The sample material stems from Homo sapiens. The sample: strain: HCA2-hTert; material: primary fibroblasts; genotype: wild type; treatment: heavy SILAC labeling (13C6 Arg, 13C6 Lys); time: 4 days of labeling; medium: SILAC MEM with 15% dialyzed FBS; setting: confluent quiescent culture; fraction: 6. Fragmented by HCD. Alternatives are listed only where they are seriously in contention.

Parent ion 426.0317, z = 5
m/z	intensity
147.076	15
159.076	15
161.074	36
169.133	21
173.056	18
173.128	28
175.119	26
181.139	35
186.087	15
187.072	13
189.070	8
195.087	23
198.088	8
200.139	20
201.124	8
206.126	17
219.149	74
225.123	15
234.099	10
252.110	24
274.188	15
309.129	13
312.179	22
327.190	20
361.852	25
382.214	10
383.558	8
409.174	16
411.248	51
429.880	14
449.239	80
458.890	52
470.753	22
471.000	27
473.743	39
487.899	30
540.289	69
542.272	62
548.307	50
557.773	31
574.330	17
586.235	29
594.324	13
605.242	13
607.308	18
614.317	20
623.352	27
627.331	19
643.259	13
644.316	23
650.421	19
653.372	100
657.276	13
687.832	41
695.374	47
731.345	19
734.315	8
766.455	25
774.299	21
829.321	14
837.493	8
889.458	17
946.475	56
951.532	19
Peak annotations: 175.119 y1 | 274.188 y2 | 411.248 y3 | 206.126 y3++ | 540.289 y4 | 653.372 y5 | 327.190 y5++ | 766.455 y6 | 837.493 y7 | 951.532 y8 | 574.330 y10++ | 627.331 y16+++ | 219.149 a2
Best candidate: FVDSHHQKPVNAIIEHVR [confident, 99%]
Mods: none | Error: +1.9 ppm | Share of listed intensity explained: 27% | Backbone bonds with an ion: 10 of 17 | Source protein: Staphylococcal nuclease domain-containing protein 1 (SND1, Q7KZF4) | Residues: 186-203 | Taxon: Homo sapiens